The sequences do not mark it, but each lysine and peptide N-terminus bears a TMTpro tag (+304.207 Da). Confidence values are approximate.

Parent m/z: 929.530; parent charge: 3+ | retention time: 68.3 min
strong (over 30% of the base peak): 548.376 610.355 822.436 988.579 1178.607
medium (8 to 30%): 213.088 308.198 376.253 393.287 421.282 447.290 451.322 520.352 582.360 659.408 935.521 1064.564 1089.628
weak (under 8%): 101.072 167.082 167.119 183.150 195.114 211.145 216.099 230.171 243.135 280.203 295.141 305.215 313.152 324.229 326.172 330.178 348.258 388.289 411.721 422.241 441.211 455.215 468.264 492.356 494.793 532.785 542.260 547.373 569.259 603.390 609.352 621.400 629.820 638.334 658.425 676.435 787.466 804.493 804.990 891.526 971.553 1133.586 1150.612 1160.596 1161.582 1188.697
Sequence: AAYPDLENPPLIVTPSQQPK (confidence 99%)
Modifications: only the fixed ones
Formula: C115[13C]14H206N26[15N]4O37
Calculated monoisotopic mass: 2785.5511 Da
Cleavages seen: 15 of 19
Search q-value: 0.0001
Precursor neutral mass: 2785.568 Da
Fragment matches:
imm Q 101.072
int. PP-28 167.119
int. PL-28 183.150
int. PP 195.114
int. PL 211.145
int. PD 213.088
int. SQ 216.099
int. LE 243.135
int. PSQ-18 295.141
intact tag 305.215
int. PPL 308.198
int. PSQ 313.152
int. PLI 324.229
int. PDL 326.172
a1 348.258
b1 376.253
int. PPLI 421.282
int. NPPL 422.241
int. PSQQ 441.211
b2 447.290
y1 451.322
int. PDLE 455.215
y6^2+ 494.793
int. PPLIV 520.352
y2 548.376
int. PDLEN 569.259
a3 582.360
b3 610.355
int. PPLIVT 621.400
y3-18 658.425
y3-17 659.408
y3 676.435
y4-17 787.466
y4 804.493
y12^2+ 804.990
b5 822.436
y5 891.526
b6 935.521
y6-17 971.553
y6 988.579
b7 1064.564
y7 1089.628
a8 1150.612
b8-18 1160.596
b8-17 1161.582
b8 1178.607
y8 1188.697

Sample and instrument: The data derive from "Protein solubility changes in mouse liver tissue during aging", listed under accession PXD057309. Species sampled: Mus musculus. Protease: trypsin. Data were collected with HCD fragmentation on Orbitrap Exploris 480.